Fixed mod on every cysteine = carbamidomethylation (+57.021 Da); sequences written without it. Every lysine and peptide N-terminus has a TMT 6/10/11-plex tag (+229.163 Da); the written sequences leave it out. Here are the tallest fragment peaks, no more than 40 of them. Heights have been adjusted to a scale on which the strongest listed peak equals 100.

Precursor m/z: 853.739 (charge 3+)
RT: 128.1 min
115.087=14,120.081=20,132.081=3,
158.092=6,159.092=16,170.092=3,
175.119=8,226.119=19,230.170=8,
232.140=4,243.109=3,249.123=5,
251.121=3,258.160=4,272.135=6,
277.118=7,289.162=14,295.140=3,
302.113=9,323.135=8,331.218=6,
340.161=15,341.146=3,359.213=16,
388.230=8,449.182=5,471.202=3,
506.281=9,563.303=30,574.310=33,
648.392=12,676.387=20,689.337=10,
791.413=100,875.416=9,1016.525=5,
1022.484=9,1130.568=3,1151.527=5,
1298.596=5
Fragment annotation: 175.119: y1 | 232.140: y2 | 289.162: y3 | 388.230: y4 | 574.310: y5 | 689.337: y6 | 875.416: y7 | 1022.484: y8 | 1151.527: y9 | 1298.596: y10 | 359.213: b1 | 506.281: b2 | 563.303: b3 | 676.387: b4 | 791.413: b5 | 1016.525: b7 | 1130.568: b8 | 158.092: y1-NH3 | 272.135: y3-NH3 | 331.218: a1 | 648.392: a4 | 226.119: internal-PQ | 243.109: internal-QN | 249.123: internal-FE-CO | 277.118: internal-FE | 302.113: internal-WD | 340.161: internal-PQN | 341.146: internal-DPQ | 449.182: internal-FWD | 471.202: internal-PQNM | 120.081: Imm-F | 159.092: Imm-W | 230.170: cleaved tag
Proposed peptide: EFGIDPQNMFEFWDWVGGR [99%]
Mods: only the fixed ones | Matched intensity: 92% | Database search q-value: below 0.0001 | From protein: Glucose-6-phosphate isomerase (GPI, P06744) | Protein positions: 255-273 | Organism: Homo sapiens

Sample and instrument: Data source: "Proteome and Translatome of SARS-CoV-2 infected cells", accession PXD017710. The sample under study is from Homo sapiens. Sample details: run type: fraction series; material: cells; fraction: 6. Enzymatic digestion was performed using trypsin. Instrument and fragmentation method: Q Exactive HF, HCD.